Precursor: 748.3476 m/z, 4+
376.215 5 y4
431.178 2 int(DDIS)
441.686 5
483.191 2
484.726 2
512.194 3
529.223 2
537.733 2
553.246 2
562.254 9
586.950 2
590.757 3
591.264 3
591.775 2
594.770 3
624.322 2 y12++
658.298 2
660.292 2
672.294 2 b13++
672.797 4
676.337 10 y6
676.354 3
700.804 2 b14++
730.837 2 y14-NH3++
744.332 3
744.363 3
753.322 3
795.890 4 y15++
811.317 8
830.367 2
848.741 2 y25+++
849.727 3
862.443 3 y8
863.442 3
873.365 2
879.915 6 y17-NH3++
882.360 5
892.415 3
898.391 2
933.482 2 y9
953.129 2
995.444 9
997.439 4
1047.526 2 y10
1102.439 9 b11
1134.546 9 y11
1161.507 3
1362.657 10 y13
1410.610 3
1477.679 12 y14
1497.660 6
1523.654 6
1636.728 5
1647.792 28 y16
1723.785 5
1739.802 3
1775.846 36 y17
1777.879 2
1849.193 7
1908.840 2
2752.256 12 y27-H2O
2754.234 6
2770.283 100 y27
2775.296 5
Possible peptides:
  GYPETSHSGDAIQGLDDISNASVYHAGTK (prob. 0.99)
Modified residues: none; Formula: C127H192N36O48; Monoisotopic mass: 2989.3690 Da; Precursor mass error: -2.6 ppm; Bonds covered: 15 of 28; Protein match: Phosphoribosylamine--glycine ligase (purD, B2UN65); Species: Akkermansia muciniphila

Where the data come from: Derived from Akkermansia muciniphila ATCC BAA-835. Sample conditions: strain: ATCC BAA-835; treatment: monoculture; medium: BHI base medium; material: cell pellet; time: 24 h. Cleavage enzyme: trypsin. Run on timsTOF Pro.